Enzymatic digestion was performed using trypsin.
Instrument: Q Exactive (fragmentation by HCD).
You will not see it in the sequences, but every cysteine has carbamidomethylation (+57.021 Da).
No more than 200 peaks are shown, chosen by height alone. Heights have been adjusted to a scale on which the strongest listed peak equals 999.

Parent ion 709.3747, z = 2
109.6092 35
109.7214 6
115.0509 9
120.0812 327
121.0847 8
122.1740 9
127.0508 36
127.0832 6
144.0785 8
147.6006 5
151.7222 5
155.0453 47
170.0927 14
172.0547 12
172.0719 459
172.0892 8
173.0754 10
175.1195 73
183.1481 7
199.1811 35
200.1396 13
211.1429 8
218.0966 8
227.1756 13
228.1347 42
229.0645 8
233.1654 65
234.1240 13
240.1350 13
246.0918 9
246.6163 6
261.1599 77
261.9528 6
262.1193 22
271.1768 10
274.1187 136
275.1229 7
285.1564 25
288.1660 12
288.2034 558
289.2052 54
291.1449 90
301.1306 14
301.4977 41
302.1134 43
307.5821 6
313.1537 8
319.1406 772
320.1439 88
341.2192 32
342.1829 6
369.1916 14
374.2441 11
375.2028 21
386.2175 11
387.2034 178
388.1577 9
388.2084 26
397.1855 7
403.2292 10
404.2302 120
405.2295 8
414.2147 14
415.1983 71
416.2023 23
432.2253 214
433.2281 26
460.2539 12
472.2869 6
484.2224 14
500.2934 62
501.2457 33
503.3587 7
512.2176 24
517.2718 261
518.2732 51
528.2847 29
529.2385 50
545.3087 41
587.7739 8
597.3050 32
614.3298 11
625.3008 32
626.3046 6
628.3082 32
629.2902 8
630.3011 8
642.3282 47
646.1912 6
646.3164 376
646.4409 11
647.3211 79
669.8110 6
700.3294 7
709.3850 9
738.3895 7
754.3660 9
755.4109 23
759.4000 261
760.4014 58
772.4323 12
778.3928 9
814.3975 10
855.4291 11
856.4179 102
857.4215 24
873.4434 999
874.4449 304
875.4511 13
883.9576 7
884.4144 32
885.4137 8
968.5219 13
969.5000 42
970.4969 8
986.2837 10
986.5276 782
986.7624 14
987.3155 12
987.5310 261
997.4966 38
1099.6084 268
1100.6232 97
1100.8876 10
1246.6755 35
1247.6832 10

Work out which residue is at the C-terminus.
Arginine, symbol R.

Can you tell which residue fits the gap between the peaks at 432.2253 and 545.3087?
The peaks are 113.0834 apart, matching leucine or isoleucine (L/I) with residue mass 113.0841.

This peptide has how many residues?
13 amino acid residues.

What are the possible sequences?
GNFLINLEGGDIR, probability 99%

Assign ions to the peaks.
175.1195  y(1)
288.2034  y(2)
403.2292  y(3)
460.2539  y(4)
517.2718  y(5)
646.3164  y(6)
759.4000  y(7)
873.4434  y(8)
986.5276  y(9)
1099.6084  y(10)
1246.6755  y(11)
172.0719  b(2)
319.1406  b(3)
432.2253  b(4)
545.3087  b(5)
772.4323  b(7)
271.1768  y(2)-NH3
628.3082  y(6)-H2O
629.2902  y(6)-NH3
855.4291  y(8)-H2O
856.4179  y(8)-NH3
968.5219  y(9)-H2O
969.5000  y(9)-NH3
155.0453  b(2)-NH3
301.1306  b(3)-H2O
302.1134  b(3)-NH3
414.2147  b(4)-H2O
415.1983  b(4)-NH3
528.2847  b(5)-NH3
642.3282  b(6)-NH3
755.4109  b(7)-NH3
144.0785  a(2)
291.1449  a(3)
404.2302  a(4)
115.0509  internal GG
199.1811  internal LI-CO
200.1396  internal IN-CO
227.1756  internal LI
228.1347  internal IN
233.1654  internal FL-CO
234.1240  internal NF-CO
261.1599  internal FL
262.1193  internal NF
341.2192  internal LIN
374.2441  internal FLI
375.2028  internal NFL
120.0812  immonium F
121.0847  immonium F M+1
173.0754  b(2) M+1
289.2052  y(2) M+1
320.1439  b(3) M+1
405.2295  a(4) M+1
416.2023  b(4)-NH3 M+1
433.2281  b(4) M+1
518.2732  y(5) M+1
647.3211  y(6) M+1
760.4014  y(7) M+1
857.4215  y(8)-NH3 M+1
874.4449  y(8) M+1
875.4511  y(8) M+2
970.4969  y(9)-NH3 M+1
987.5310  y(9) M+1
1247.6832  y(11) M+1

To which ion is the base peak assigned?
m/z 873.4434 corresponds to y(8), i.e. the last 8 residues (NLEGGDIR), charge 1+.

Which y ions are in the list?
y1, y2, y3, y4, y5, y6, y7, y8, y9, y10 and y11.

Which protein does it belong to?
Isoleucine--tRNA ligase, mitochondrial (IARS2, Q5ZKA2, Gallus gallus), residues 943 to 955.

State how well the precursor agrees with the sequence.
-0.9 ppm, based on a calculated m/z of 709.3753.